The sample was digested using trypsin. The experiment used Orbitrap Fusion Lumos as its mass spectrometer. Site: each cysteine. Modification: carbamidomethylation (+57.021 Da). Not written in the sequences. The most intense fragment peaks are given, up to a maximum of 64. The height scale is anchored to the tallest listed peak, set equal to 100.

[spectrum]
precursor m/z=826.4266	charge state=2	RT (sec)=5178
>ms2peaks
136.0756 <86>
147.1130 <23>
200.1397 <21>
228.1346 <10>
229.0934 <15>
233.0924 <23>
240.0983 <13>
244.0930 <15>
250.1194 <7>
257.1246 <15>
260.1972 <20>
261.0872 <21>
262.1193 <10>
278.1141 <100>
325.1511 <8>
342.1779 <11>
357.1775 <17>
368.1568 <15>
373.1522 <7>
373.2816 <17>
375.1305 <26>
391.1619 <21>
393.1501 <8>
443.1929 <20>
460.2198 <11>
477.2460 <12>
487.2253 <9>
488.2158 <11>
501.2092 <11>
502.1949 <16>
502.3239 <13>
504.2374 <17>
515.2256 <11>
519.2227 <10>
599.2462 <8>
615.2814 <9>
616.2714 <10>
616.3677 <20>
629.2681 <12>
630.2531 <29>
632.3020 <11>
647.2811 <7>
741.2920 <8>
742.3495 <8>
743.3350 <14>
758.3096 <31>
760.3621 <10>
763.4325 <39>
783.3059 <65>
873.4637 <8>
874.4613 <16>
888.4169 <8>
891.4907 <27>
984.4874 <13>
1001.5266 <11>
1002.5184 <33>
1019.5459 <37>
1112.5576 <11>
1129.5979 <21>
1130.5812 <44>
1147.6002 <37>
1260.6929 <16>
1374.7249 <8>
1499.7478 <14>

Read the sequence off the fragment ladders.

Neutral precursor mass: 1650.839 Da, from m/z 826.4266 at charge 2+.

In the y series, reading runs from the C-terminus and begins at water plus a proton (19.018):
y1 147.1130: +128.0952 = K
y2 260.1972: +113.0842 = L/I
y3 373.2816: +113.0844 = L/I
y4 502.3239: +129.0423 = E
y5 616.3677: +114.0438 = N
y6 763.4325: +147.0648 = F
y7 891.4907: +128.0582 = Q
y8 1019.5459: +128.0552 = Q
y9 1147.6002: +128.0543 = Q
y10 1260.6929: +113.0927 = L/I
y11 1374.7249: +114.0320 = N
Going from the last y ion to the whole peptide (MH+): 277.12 = a gap that may be N + Y (this step gives no order)

These steps get as far as <277.12>NLQQQFNELLK, leaving the gaps open. Read L as L or I.

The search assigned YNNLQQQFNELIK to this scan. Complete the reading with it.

YN accounts for the 277.12 gap (calc. 277.106).
Total: 1650.837 Da calculated, 1650.839 Da from the precursor.

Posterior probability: 99%
Identified fragments:
| m/z | ion |
|---|---|
| 136.0756 | immonium Y |
| 147.1130 | y1 |
| 200.1397 | internal NL-CO |
| 228.1346 | internal NL |
| 229.0934 | internal NN |
| 244.0930 | internal NE |
| 250.1194 | a2 |
| 257.1246 | internal QQ |
| 260.1972 | y2 |
| 261.0872 | b2-NH3 |
| 262.1193 | internal FN |
| 278.1141 | b2 |
| 342.1779 | internal NNL |
| 357.1775 | internal NEL |
| 373.1522 | internal FNE-H2O |
| 373.2816 | y3 |
| 375.1305 | b3-NH3 |
| 391.1619 | internal FNE |
| 487.2253 | b4-H2O |
| 488.2158 | b4-NH3 |
| 502.3239 | y4 |
| 519.2227 | internal QFNE |
| 615.2814 | b5-H2O |
| 616.2714 | b5-NH3 |
| 616.3677 | y5 |
| 763.4325 | y6 |
| 874.4613 | y7-NH3 |
| 891.4907 | y7 |
| 1001.5266 | y8-H2O |
| 1002.5184 | y8-NH3 |
| 1019.5459 | y8 |
| 1129.5979 | y9-H2O |
| 1130.5812 | y9-NH3 |
| 1147.6002 | y9 |
| 1260.6929 | y10 |
| 1374.7249 | y11 |